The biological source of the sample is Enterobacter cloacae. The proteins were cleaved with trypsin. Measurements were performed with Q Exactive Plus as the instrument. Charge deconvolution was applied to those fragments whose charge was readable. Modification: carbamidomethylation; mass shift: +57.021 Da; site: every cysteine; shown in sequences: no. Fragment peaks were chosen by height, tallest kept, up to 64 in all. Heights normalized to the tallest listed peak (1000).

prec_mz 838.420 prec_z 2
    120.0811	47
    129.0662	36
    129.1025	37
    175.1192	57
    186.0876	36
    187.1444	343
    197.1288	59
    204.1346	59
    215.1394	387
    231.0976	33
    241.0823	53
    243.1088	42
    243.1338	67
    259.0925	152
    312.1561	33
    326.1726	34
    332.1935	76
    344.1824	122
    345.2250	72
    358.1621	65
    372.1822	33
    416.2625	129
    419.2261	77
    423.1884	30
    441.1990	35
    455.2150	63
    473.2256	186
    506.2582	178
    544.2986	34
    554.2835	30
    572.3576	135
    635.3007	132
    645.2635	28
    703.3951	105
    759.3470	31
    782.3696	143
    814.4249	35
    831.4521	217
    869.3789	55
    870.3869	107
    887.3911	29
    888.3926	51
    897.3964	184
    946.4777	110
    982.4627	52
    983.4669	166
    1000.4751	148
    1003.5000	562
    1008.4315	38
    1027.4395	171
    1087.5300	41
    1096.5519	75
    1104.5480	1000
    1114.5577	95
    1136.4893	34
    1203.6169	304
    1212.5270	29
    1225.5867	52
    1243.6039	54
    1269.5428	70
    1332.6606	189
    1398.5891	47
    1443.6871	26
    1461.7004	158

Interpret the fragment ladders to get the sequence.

Precursor record: m/z 838.420 | charge 2+ | neutral mass 1674.825 Da.

y series, reading in from the C-terminus, initial value water plus a proton (19.018):
y1 175.1192: +156.1014 = R
y3 345.2250: +170.1058 = possibly A + V, or G + L/I
y4 416.2625: +71.0375 = A
y? 572.3576: +156.0951 = possibly R, or G + V
y? 703.3951: +131.0375 = M
y? 831.4521: +128.0570 = Q
y? 946.4777: +115.0256 = D
y? 1003.5000: +57.0223 = G
y? 1104.5480: +101.0480 = T
y? 1203.6169: +99.0689 = V
y? 1332.6606: +129.0437 = E
y? 1461.7004: +129.0398 = E
The last y ion falls 214.13 short of MH+, which corresponds to possibly L/I + T

b ions read from the N-terminal end; the starting point is a proton (1.007):
b2 215.1394: +214.1321 = possibly L/I + T
b3 344.1824: +129.0430 = E
b4 473.2256: +129.0432 = E

Sequence with mass gaps: <214.1321>EEVTGDQM<156.0951>A<170.1058>R.

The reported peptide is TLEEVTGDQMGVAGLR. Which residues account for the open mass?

TL accounts for the 214.1321 gap (calc. 214.132).
GV accounts for the 156.0951 gap (calc. 156.090).
GL accounts for the 170.1058 gap (calc. 170.106).
Peptide mass: 1674.825 Da (calculated).

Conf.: very strong
Labelled peaks: y11 1104.5480; y10 1003.5000; b2 215.1394; a2 187.1444; y12 1203.6169; y8 831.4521; y13 1332.6606; b4 473.2256; y14 1461.7004; internal EE 259.0925; y6 572.3576; y4 416.2625; b3 344.1824; y9 946.4777; y7 703.3951; y3 345.2250; internal LE 243.1338; internal EEV 358.1621; b4-H2O 455.2150; b2-H2O 197.1288; y1 175.1192; internal EE-H2O 241.0823; y11-NH3 1087.5300; internal AG 129.0662; y8-NH3 814.4249; b3-H2O 326.1726; internal EE-CO 231.0976; b5-H2O 554.2835; y14-H2O 1443.6871